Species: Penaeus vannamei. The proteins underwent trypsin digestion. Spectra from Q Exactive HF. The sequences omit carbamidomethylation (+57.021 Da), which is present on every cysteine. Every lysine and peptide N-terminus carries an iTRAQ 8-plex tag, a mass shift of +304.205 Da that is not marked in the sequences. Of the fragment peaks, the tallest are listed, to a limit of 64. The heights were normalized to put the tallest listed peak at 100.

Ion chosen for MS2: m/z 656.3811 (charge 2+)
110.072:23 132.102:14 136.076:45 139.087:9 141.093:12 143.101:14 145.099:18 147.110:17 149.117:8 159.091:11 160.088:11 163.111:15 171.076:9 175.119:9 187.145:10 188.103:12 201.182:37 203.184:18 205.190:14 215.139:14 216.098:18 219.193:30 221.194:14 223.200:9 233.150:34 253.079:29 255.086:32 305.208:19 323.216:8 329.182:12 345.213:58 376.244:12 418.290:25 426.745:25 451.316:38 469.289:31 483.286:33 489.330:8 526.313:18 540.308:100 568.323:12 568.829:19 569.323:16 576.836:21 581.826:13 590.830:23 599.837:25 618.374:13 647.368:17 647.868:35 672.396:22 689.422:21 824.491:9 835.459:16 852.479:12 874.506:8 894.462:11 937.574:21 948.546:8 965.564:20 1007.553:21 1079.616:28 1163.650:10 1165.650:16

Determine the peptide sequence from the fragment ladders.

Since the precursor at m/z 656.3811 has charge 2+, its neutral mass is 1310.748 Da.

y series, read from the C-terminus, starting from water plus a proton (19.018):
y1 132.102: +113.084 = L/I
y2 233.150: +101.048 = T
y 894.462: +661.312 = an unassigned stretch
Last y ion to whole peptide (MH+): 417.29 = L/I with the terminal +304.21

b ions, from the N-terminus, starting at a proton (1.007):
b1 418.290: +417.283 = L/I with the terminal +304.21
b3 689.422: +271.132 = a gap that may be D + R (this step gives no order)
b4 852.479: +163.057 = Y
b5 965.564: +113.085 = L/I
b6 1079.616: +114.052 = N
MH+ - H2O - last b ion: 214.13 = a gap that may be L/I + T (this step gives no order)

These steps get as far as L[271.132 Da]YLNTL, leaving the gaps open. Leu and Ile weigh the same, so both are written L.

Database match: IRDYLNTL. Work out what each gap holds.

271.132 Da is RD, whose residues add up to 271.128.
The whole peptide comes to 1310.750 Da, against 1310.748 measured.

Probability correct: 98%
Matched peaks: 132.102: y1 | 233.150: y2 | 894.462: y7 | 418.290: b1 | 689.422: b3 | 852.479: b4 | 426.745: b4^2 | 965.564: b5 | 483.286: b5^2 | 1079.616: b6 | 540.308: b6^2 | 590.830: b7^2 | 215.139: y2-H2O | 329.182: y3-H2O | 672.396: b3-NH3 | 835.459: b4-NH3 | 948.546: b5-NH3 | 581.826: b7-H2O^2 | 824.491: a4 | 937.574: a5 | 647.368: precursor-H2O^2 | 647.868: precursor-NH3^2 | 188.103: int(NT-CO) | 216.098: int(NT) | 136.076: immonium Y | 305.208: tag ion